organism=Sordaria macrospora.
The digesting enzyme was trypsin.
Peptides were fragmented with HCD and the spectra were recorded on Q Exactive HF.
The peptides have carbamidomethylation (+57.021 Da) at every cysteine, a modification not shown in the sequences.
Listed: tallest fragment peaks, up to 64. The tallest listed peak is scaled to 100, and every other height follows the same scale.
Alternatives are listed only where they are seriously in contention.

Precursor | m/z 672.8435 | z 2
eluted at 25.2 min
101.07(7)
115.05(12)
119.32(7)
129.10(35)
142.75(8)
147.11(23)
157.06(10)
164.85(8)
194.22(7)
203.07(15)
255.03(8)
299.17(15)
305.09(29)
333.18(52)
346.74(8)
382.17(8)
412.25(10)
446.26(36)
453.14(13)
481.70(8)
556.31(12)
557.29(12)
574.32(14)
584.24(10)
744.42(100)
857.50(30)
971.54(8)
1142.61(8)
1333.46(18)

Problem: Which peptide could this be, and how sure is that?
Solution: SDGGGNIAVQIGEK (prob. 99%)

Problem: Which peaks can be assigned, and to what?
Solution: [(101.07, "immonium Q"), (115.05, "internal-GG"), (129.10, "y1-H2O"), (147.11, "y1"), (203.07, "b2"), (299.17, "internal-NIA"), (333.18, "y3"), (412.25, "internal-IAVQ"), (446.26, "y4"), (556.31, "y5-H2O"), (557.29, "y5-NH3"), (574.32, "y5"), (584.24, "b7-NH3"), (744.42, "y7"), (857.50, "y8"), (971.54, "y9"), (1142.61, "y12")]

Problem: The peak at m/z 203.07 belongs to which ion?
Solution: m/z 203.07 is b2: the first 2 residues (SD), charge 1+.